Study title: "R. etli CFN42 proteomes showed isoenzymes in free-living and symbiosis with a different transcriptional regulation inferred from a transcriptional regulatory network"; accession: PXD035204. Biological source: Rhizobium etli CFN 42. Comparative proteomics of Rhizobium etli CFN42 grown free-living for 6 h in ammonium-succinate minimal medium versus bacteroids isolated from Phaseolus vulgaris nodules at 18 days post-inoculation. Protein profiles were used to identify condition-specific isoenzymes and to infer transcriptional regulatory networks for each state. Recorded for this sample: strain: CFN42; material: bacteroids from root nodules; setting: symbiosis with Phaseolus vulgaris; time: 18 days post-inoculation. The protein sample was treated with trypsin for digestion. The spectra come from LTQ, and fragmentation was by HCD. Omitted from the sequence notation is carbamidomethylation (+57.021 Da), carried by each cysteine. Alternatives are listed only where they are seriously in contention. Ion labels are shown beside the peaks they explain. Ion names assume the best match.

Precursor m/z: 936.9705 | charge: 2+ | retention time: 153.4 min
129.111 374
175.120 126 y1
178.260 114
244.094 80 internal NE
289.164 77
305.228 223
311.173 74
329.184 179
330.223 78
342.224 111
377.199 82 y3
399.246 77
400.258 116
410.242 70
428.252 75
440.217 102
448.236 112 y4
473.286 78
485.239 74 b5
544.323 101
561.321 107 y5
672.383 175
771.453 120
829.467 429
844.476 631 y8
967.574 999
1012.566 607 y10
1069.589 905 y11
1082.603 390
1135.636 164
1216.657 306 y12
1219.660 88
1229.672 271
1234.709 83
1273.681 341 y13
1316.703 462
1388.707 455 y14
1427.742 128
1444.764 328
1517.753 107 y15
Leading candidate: IGANEN[+0.9840]GFGPAPSVLAAMR (99%)
Modifications: deamidation on N6
Elemental formula: C81H129N23O26S
Theoretical neutral mass: 1871.9200 Da
Precursor mass error: +3.4 ppm
Measured neutral mass: 1871.926 Da